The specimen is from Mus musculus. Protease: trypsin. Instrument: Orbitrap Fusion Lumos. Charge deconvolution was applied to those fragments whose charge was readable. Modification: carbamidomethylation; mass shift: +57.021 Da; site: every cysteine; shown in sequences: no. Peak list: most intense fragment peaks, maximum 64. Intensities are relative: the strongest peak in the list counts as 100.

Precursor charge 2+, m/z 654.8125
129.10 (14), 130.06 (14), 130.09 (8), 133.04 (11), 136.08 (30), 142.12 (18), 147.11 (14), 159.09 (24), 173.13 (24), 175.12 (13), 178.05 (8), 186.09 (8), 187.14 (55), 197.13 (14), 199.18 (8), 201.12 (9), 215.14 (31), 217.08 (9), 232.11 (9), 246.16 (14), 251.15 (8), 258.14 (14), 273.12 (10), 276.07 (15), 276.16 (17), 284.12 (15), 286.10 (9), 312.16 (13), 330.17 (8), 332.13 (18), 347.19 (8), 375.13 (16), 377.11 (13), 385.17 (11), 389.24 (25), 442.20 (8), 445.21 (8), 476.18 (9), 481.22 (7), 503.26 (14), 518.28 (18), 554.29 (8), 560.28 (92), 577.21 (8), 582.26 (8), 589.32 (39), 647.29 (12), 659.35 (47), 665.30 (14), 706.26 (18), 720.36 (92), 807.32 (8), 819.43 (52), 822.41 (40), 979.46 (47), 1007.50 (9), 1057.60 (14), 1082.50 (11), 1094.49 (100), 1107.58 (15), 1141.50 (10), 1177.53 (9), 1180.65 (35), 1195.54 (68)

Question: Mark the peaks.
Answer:
129.10 y1-H2O
130.09 y1-NH3
133.04 Imm-C(cam)
147.11 y1
187.14 a2
197.13 b2-H2O
215.14 b2
217.08 internal-TD
258.14 y2-H2O
276.07 internal-DC
276.16 y2
312.16 b3-H2O
330.17 b3
332.13 internal-MAE
375.13 internal-DCV
377.11 internal-TDC
389.24 y3
445.21 internal-MAEI
476.18 internal-TDCV
518.28 y4
589.32 y5
720.36 y6
819.43 y7
979.46 y8
1094.49 y9
1177.53 y10-H2O
1195.54 y10

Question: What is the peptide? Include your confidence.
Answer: ITDCVMAEIEK
Conf.: high, 99%